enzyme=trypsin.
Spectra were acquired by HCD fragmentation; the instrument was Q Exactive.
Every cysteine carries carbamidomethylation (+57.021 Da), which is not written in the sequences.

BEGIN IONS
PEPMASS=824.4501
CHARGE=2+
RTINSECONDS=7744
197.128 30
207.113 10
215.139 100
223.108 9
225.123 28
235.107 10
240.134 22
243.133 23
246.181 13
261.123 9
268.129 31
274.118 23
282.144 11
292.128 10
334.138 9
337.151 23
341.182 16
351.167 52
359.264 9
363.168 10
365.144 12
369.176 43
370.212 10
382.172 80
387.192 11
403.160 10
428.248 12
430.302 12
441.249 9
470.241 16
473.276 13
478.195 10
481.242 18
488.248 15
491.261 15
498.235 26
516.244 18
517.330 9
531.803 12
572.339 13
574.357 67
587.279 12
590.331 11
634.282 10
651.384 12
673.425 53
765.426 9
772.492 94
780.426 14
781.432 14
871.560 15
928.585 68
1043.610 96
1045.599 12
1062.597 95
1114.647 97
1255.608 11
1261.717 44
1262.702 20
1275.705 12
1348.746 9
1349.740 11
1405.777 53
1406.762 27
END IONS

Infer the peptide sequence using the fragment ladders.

Precursor: m/z 824.4501; charge: 2+; neutral mass: 1646.886 Da.

The y series goes from the C-terminus, and its starting value is water plus a proton (19.018):
y2 246.181: +227.163 = maybe K + V; order not shown
y3 359.264: +113.083 = L/I
y4 430.302: +71.038 = A
y5 517.330: +87.028 = S
y6 574.357: +57.027 = G
y7 673.425: +99.068 = V
y8 772.492: +99.067 = V
y9 871.560: +99.068 = V
y10 928.585: +57.025 = G
y11 1043.610: +115.025 = D
y12 1114.647: +71.037 = A
y13 1261.717: +147.070 = F
y14 1348.746: +87.029 = S
y15 1405.777: +57.031 = G
Interval from the last y ion to the full peptide (MH+): 242.12 = maybe E + L/I, or N + Q; order not shown

b ladder, read from the N-terminal end, beginning with a proton (1.007):
b2 243.133: +242.126 = maybe E + L/I, or K + N; order not shown
b4 387.192: +144.059 = maybe G + S; order not shown

So far the sequence reads [242.126]GSFADGVVVGSAL[227.163], with masses in place of the unread parts. Leu and Ile weigh the same, so both are written L.

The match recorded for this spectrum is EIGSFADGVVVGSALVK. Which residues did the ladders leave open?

EI accounts for the 242.126 gap (calc. 242.127).
VK accounts for the 227.163 gap (calc. 227.163).
The whole peptide comes to 1646.888 Da, against 1646.886 measured.

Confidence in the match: confident
Fragment assignments: 215.139 a2 | 1114.647 y12 | 1043.610 y11 | 772.492 y8 | 928.585 y10 | 574.357 y6 | 1405.777 y15 | 673.425 y7 | 1261.717 y13 | 369.176 b4-H2O | 225.123 b2-H2O | 243.133 b2 | 274.118 int(GSF-H2O) | 516.244 b5-H2O | 871.560 y9 | 246.181 y2 | 587.279 b6-H2O | 430.302 y4 | 387.192 b4 | 282.144 b3-H2O | 1349.740 y14 isotope | 363.168 int(GSFA) | 207.113 int(SF-CO) | 235.107 int(SF) | 292.128 int(GSF) | 359.264 y3 | 1348.746 y14 | 334.138 int(FAD) | 517.330 y5